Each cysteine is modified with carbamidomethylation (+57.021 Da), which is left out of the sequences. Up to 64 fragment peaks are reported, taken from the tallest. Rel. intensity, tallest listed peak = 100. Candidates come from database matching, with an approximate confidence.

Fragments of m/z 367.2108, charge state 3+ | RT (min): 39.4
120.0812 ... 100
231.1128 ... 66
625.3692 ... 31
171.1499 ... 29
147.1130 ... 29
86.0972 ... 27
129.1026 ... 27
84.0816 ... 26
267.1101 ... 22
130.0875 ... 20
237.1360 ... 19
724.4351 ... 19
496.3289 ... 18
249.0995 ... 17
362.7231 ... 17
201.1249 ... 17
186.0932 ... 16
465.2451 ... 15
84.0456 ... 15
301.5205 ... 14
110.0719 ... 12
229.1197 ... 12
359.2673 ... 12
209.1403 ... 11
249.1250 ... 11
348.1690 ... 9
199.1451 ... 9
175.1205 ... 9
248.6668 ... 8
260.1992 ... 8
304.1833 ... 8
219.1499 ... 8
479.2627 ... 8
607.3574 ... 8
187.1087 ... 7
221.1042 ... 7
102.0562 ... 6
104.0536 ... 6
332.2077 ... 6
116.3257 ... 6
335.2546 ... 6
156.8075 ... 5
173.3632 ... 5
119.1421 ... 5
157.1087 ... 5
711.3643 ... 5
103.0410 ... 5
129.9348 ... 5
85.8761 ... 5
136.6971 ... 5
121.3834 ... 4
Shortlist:
- EFVVEHVLK (confident, 99%)
Molecular formula: C52H82N12O14
Calculated mass: 1098.6073 Da
Precursor error: +2.9 ppm
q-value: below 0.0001
Observed mass: 1098.611 Da
Order not fixed by the main ion series: E1-V3
Matched peaks: y1 = 147.1130, y2 = 260.1992, y3 = 359.2673, y4 = 496.3289, y4(2+) = 248.6668, y5 = 625.3692, y6 = 724.4351, y6(2+) = 362.7231, y1-18 = 129.1026, y1-17 = 130.0875, y5-18 = 607.3574, y5-18(2+) = 304.1833, a1 = 102.0562, a2 = 249.1250, VV-28 internal = 171.1499, VV internal = 199.1451, VE-28 internal = 201.1249, HV-28 internal = 209.1403, VE internal = 229.1197, HV internal = 237.1360, EH-18 internal = 249.0995, EH internal = 267.1101, VVEH internal = 465.2451, EHVL internal = 479.2627, immonium E-18 = 84.0456, immonium K-17 = 84.0816, immonium L/I = 86.0972, immonium H = 110.0719, immonium F = 120.0812

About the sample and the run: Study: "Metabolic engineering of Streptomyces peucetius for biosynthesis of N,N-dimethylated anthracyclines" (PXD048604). Sampled organism(s): Streptomyces peucetius subsp. caesius. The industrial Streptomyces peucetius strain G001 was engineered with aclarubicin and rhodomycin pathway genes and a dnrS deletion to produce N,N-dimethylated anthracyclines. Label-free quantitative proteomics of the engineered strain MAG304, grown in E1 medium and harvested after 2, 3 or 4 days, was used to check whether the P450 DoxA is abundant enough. The proteins had been digested by trypsin. The instrument was Q Exactive HF, and the fragmentation method was HCD.